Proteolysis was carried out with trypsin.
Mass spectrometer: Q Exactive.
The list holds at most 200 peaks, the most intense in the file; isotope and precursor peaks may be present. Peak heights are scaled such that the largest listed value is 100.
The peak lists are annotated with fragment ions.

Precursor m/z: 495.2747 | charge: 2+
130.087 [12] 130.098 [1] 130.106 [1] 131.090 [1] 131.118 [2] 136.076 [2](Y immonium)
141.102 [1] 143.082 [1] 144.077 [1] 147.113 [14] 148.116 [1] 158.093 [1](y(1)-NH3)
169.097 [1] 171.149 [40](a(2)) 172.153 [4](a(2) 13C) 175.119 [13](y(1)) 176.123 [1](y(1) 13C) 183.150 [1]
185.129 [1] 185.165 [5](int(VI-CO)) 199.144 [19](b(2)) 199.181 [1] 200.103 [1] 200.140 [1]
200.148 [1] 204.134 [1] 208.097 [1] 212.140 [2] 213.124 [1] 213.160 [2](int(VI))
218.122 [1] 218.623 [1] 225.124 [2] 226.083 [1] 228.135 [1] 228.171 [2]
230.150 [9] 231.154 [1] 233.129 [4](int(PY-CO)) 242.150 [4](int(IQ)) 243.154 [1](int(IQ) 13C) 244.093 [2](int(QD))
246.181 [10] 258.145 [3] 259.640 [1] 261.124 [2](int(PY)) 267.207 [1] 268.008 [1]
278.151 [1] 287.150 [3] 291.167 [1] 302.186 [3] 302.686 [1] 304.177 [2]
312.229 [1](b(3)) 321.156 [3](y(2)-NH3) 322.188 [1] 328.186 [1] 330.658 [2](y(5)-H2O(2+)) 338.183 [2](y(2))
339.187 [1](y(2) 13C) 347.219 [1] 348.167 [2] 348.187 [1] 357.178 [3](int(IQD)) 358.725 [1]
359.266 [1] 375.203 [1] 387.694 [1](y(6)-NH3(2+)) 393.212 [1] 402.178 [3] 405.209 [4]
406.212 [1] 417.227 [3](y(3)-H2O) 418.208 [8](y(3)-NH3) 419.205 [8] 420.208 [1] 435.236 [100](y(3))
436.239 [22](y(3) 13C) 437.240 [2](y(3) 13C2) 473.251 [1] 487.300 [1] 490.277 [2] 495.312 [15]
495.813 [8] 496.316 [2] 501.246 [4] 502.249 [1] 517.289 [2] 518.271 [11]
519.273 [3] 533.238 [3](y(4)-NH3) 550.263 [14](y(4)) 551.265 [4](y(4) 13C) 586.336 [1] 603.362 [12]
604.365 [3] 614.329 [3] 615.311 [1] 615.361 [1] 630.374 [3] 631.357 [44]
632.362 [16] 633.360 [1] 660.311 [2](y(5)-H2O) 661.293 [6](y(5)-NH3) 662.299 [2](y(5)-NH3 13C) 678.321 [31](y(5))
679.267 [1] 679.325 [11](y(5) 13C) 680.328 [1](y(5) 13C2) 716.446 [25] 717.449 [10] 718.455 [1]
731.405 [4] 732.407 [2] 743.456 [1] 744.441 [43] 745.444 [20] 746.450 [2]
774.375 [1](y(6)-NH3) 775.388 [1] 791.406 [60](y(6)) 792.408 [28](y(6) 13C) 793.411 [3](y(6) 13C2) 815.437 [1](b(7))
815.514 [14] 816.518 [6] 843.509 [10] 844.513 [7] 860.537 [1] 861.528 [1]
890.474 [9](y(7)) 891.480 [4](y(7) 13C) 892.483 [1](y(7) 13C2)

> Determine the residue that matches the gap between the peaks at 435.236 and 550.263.
Spacing 115.027 -> aspartate (D), residue mass 115.027.

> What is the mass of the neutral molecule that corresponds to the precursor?
Multiplying (m/z − 1.00728) by 2 gives a neutral mass of 988.535 Da.

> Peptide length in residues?
It contains 8 residues.

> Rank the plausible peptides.
VVIQDPYR
Confidence: very strong, 99%
Alternatives: nothing close

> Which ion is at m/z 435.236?
m/z 435.236, ion y(3), the last 3 residues (PYR), charge 1+.

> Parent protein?
Titin (Ttn, A2ASS6), residues 17379 to 17386.

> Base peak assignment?
The peak at m/z 435.236 is the ion y(3), which here means the last 3 residues (PYR), charge 1+.

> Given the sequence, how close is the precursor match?
The calculated m/z is 495.2744, so the error is +0.7 ppm.